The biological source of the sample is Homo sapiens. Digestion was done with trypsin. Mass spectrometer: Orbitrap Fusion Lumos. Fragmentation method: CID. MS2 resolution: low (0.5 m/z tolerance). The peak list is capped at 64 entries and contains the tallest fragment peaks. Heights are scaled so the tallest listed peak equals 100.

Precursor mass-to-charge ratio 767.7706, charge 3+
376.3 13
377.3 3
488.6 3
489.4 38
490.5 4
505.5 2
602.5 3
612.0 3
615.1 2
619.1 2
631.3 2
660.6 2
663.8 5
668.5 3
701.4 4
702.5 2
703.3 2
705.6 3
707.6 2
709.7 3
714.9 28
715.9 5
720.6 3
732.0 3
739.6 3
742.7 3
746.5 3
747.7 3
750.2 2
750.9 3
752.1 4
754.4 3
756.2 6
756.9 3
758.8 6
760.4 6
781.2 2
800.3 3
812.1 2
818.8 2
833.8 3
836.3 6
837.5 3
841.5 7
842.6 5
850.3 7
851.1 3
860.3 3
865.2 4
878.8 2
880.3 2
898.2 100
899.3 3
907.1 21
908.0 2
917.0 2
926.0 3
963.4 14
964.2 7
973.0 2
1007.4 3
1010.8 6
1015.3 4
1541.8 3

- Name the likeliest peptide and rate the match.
  (tmt)-ENLEWNWNLIGTILK(tmt)
Probability correct: 0.99
Close rivals: none

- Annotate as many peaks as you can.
  y1	376.3
y2	489.4
y3	602.5
y4	703.3
y5	760.4
b6	1015.3
b9^2+	714.9
b10	1541.8
b13^2+	907.1
b13-18^2+	898.2
y1 iso1	377.3
y2 iso1	490.5